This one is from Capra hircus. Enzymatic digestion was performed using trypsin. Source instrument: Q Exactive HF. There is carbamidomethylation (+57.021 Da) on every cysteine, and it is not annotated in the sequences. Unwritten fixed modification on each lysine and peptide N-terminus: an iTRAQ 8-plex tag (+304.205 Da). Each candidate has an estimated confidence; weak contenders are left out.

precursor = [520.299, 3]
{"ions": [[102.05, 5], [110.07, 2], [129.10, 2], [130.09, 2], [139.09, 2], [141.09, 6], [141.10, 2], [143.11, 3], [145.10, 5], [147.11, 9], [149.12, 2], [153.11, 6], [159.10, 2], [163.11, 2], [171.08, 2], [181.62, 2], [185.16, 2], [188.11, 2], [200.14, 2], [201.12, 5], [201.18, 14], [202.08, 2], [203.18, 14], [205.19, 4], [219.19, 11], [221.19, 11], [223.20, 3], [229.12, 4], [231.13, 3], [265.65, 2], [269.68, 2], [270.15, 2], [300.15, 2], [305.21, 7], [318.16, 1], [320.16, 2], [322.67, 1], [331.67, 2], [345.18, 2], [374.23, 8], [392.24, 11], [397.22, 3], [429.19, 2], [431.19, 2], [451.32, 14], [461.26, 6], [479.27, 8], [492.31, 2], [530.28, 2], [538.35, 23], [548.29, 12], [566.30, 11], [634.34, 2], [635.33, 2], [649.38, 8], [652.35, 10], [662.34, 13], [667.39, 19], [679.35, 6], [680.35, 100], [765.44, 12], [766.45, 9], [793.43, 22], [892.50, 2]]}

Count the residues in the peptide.
The peptide is 9 residues long.

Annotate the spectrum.
451.32 (y1 +K), 538.35 (y2 +S), 269.68 (y2++), 667.39 (y3 +E), 766.45 (y4 +V), 392.24 (b1 +S), 479.27 (b2 +S), 566.30 (b3 +S), 680.35 (b4 +N), 793.43 (b5 +I), 892.50 (b6 +V), 649.38 (y3-H2O), 461.26 (b2-H2O), 548.29 (b3-H2O), 662.34 (b4-H2O), 652.35 (a4), 765.44 (a5), 201.12 (int. VE-CO), 202.08 (int. SN), 229.12 (int. VE), 102.05 (E immonium), 305.21 (cleaved tag)

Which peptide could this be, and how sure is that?
SSSNIVESK
Match confidence: very strong, 99%

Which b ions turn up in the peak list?
b1, b2, b3, b4, b5 and b6.

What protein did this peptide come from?
Bifunctional glutamate/proline--tRNA ligase (EPRS1, A0A8C2R7J4), residues 762 to 770.

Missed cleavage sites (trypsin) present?
No missed cleavages.